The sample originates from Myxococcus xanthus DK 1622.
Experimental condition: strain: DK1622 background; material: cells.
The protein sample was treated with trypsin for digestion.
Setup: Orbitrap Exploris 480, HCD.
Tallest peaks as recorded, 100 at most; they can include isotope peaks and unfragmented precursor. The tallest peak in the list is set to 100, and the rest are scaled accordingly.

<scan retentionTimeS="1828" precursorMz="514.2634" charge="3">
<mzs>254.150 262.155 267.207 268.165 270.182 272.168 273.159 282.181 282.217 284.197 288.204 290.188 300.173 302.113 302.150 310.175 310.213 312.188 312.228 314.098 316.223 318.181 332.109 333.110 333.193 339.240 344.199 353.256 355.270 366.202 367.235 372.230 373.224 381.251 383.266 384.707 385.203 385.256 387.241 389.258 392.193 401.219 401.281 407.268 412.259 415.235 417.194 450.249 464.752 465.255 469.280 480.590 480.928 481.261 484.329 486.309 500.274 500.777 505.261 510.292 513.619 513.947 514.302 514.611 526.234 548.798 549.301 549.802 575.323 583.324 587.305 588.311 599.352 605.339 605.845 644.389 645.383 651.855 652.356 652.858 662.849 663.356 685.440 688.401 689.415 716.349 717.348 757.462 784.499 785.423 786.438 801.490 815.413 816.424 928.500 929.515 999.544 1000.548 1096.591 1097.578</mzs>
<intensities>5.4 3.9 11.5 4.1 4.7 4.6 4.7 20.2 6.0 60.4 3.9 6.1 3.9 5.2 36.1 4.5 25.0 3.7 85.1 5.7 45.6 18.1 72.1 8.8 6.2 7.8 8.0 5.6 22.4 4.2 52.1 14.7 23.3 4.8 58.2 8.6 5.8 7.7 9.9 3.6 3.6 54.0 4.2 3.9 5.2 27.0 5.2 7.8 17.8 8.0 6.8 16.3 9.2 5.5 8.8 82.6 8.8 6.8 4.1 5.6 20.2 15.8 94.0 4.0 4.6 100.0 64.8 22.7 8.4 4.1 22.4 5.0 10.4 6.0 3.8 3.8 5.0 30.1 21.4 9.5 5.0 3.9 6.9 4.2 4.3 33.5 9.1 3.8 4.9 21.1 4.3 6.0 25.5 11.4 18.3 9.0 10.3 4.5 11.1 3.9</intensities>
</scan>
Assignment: SEDIPALVEHFAGR [almost certain, 99%]
Theoretical neutral mass: 1539.7682 Da
Precursor error: +0.1 ppm
Share of listed intensity explained: 35%
Backbone bonds with an ion: 9 of 13
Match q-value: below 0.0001
Taxon: Myxococcus xanthus
Order not shown by the fragments: S1-E2, F11-R14
Peak assignments:
548.80: y10++
332.11: b3+
549.30: y10++ isotope
284.20: internal-ALV
716.35: y6+
815.41: y7+
549.80: y10++ 2nd isotope
587.31: y5+
282.18: internal-IPA
928.50: y8+
464.75: y8++
1096.59: y10+
999.54: y9+
717.35: y6+ isotope
500.27: y9++
333.11: b3+ isotope
465.26: y8++ isotope
450.25: y4+
500.78: y9++ isotope
605.34: y11++
314.10: b3-H2O+
510.29: internal-PALVE
662.85: y12++
588.31: y5+ isotope
381.25: internal-PALV
1000.55: y9+ isotope
663.36: y12++ isotope
605.85: y11++ isotope